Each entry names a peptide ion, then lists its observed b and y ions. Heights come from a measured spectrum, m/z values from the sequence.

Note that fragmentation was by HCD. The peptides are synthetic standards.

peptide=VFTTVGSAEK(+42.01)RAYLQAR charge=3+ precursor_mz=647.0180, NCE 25
247.144	15	b2
348.192	4	b3
449.239	2	b4
524.307	3	y8^2
548.308	1	b5
624.346	2	y10^2
667.862	7	y11^2
696.373	80	y12^2
745.907	29	y13^2
796.431	36	y14^2
846.955	100	y15^2
847.449	47	b15^2
920.489	13	y16^2

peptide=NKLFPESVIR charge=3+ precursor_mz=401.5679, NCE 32
175.119	47	y1
243.145	15	b2
288.203	34	y2
350.703	11	y6^2
356.229	19	b3
387.271	20	y3
474.303	100	y4
503.298	65	b4
600.350	2	b5
603.346	35	y5
700.399	11	y6
847.467	3	y7

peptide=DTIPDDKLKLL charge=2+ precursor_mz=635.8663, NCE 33
132.102	4	y1
217.082	65	b2
245.186	19	y2
330.166	4	b3
365.247	2	y6^2
373.281	15	y3
422.761	3	y7^2
471.287	100	y8^2
486.365	6	y4
513.777	7	b9^2
527.829	7	y9^2
614.460	8	y5
729.487	13	y6
844.514	12	y7
898.452	5	b8
941.567	92	y8
1026.547	14	b9
1054.651	3	y9

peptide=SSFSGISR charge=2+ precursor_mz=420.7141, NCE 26
175.071	26	b2
175.119	4	y1
262.151	7	y2
322.140	5	b3
333.682	26	y6^2
375.235	6	y3
377.198	2	y7^2
409.172	4	b4
432.257	58	y4
519.289	100	y5
666.357	73	y6
753.389	6	y7

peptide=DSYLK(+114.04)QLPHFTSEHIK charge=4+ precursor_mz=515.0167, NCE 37
147.113	72	y1
199.132	5	y3^2
203.066	48	b2
260.197	49	y2
365.858	9	y9^3
366.130	30	b3
397.256	41	y3
431.227	10	y7^2
446.238	4	y11^3
479.214	7	b4
482.245	5	b11^3
499.756	81	y8^2
526.298	11	y4
526.951	7	y12^3
548.283	100	y9^2
564.646	8	y13^3
604.825	18	y10^2
613.330	43	y5
619.000	4	y14^3
668.854	15	y11^2
714.378	78	y6
789.923	17	y12^2
846.465	7	y13^2
849.410	4	b6
861.446	99	y7
998.505	31	y8
1095.558	70	y9
1208.642	10	y10

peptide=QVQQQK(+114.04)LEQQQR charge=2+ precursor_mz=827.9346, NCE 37
175.119	24	y1
228.134	18	b2
303.178	28	y2
356.193	26	b3
431.236	27	y3
559.295	55	y4
688.337	72	y5
801.421	100	y6
1043.559	74	y7
1171.618	44	y8
1299.676	51	y9
1427.735	24	y10

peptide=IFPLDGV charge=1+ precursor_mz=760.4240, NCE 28
261.160	6	b2
290.135	4	y3
358.213	6	b3
403.219	3	y4
500.271	100	y5
586.324	3	b5
647.340	6	y6

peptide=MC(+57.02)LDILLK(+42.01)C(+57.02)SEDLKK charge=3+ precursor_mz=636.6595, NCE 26
147.113	3	y1
275.208	3	y2
292.078	25	b2
388.292	3	y3
405.162	3	b3
440.216	3	y7^2
503.319	2	y4
515.277	2	b8^2
520.189	4	b4
525.268	7	y8^2
581.810	7	y9^2
632.361	2	y5
633.273	5	b5
638.352	11	y10^2
694.895	10	y11^2
719.393	6	y6
746.358	6	b6
752.408	31	y12^2
808.950	100	y13^2
859.442	4	b7
879.424	19	y7
888.965	71	y14^2
1049.530	14	y8
1162.614	9	y9
1275.698	3	y10